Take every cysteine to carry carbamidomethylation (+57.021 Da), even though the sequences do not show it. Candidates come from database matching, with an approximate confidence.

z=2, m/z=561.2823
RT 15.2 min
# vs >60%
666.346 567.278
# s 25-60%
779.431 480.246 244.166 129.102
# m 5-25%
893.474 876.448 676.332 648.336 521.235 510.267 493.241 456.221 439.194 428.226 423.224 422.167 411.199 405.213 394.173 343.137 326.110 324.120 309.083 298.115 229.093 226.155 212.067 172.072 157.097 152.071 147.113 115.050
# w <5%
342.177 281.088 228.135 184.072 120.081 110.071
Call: unknown

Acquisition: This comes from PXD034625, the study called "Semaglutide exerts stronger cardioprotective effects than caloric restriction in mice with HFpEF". The sample analysed here came from Mus musculus. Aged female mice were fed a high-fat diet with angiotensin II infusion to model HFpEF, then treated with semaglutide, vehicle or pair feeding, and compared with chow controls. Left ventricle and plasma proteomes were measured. Conditions of this sample: material: blood plasma. Enzymatic digestion was performed using trypsin. Precursors were fragmented using HCD.